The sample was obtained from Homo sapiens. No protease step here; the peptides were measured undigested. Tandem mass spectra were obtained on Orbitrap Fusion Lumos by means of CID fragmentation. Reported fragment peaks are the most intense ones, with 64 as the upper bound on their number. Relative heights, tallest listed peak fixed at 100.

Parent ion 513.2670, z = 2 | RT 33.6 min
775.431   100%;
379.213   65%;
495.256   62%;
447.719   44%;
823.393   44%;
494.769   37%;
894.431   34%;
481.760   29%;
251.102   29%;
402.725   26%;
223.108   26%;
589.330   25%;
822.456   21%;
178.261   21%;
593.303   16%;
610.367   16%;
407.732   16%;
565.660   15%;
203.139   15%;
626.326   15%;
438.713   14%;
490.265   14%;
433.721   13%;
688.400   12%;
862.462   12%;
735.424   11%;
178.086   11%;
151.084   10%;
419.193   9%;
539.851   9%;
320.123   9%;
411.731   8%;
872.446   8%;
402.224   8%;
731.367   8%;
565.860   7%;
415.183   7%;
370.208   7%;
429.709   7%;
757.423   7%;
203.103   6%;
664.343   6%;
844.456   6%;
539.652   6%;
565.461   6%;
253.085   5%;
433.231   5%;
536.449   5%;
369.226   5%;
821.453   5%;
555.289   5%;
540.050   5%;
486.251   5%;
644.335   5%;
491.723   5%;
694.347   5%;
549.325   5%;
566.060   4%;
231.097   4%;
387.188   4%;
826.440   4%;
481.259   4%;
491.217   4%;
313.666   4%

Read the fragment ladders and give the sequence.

The precursor sits at m/z 513.2670 with charge 2+, so the neutral mass is 1024.519 Da.

From the C-terminus, the y series, with water plus one proton (19.018) as its origin:
y2 203.139: +184.121 = perhaps A + L/I (order unknown)
y4 433.231: +230.092 = perhaps E + T, or M + V (order unknown)
y5 589.330: +156.099 = R
y6 688.400: +99.070 = V
y7 775.431: +87.031 = S
y8 862.462: +87.031 = S
MH+ minus the last y ion: 163.06 = Y

b ladder, starting at 1.007 for a proton, read from the N-terminus:
b2 251.102: +250.095 = perhaps C + F, or S + Y (order unknown)
b? 593.303: +342.201 = a gap, not read here
b? 694.347: +101.044 = T
b? 823.393: +129.046 = E
b? 894.431: +71.038 = A
From the end of the b ladder to the whole peptide (MH+, less water): 113.09 = L/I

The sequence assigned to this spectrum is YSSVRTEAL, and its computed mass is 1024.519 Da. Note that the steps do not separate L from I.

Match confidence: very strong
Labelled peaks: y7 775.431, y7-18(2+) 379.213, b8(2+) 447.719, b7 823.393, b8 894.431, b2 251.102, a2 223.108, y5 589.330, b5 593.303, y2 203.139, b8-18(2+) 438.713, y6 688.400, y8 862.462, b4-18 419.193, b3-18 320.123, y7-18 757.423, internal-TE-28 203.103, y8-18 844.456, y4 433.231, b6 694.347, internal-TE 231.097